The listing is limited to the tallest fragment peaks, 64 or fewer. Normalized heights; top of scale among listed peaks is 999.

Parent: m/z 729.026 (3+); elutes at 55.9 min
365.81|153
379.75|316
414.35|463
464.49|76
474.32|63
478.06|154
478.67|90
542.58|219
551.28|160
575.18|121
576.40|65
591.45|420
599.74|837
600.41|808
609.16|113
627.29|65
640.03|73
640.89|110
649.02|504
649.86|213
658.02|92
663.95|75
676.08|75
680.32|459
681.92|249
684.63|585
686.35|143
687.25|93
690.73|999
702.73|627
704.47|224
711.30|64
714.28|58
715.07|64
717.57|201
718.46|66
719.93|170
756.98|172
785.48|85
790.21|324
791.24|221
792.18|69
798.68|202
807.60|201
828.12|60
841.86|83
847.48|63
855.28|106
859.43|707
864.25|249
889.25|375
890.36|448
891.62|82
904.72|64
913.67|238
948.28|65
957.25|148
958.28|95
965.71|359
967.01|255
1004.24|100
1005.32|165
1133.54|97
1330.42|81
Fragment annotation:
474.32  y4+
575.18  y5+
790.21  y7+
714.28  y12++
379.75  b4++
591.45  b7++
649.02  b8++
686.35  y6-NH3+
414.35  b5-H3PO4++
542.58  b7-H3PO4++
599.74  b8-H3PO4++
756.98  b11-H3PO4++
807.60  b12-H3PO4++
847.48  b12-H2O++
864.25  b13-H3PO4++
957.25  b15-H3PO4++
Possible peptides: {"[TMT6plex]-GRWES[Phospho]QQDVSQTLVSR": 0.99}
Modifications: a TMT 6/10/11-plex tag on the N-terminus and phosphorylation on S5
Calculated monoisotopic mass: 2184.0528 Da
Cleavages seen: 6 of 15
Source protein: Kinesin family member 13B (Kif13b, A0A286YCV9)
Measured neutral mass: 2184.056 Da
Order not shown by the fragments: G1-E4, S5-Q7, S10-Q11, L13-R16

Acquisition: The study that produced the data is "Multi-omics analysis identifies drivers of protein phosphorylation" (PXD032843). Sample origin: Mus musculus. Sample details: strain: Collaborative Cross strains (mixed in multiplex); material: liver; treatment: fasted 6 hours; extract: Fe-NTA phosphopeptide enrichment; multiplexed samples: male and female mice of 58 Collaborative Cross strains plus pooled reference. Cleavage enzyme: trypsin. The data were collected using CID fragmentation. MS2 resolution: low (0.5 m/z tolerance).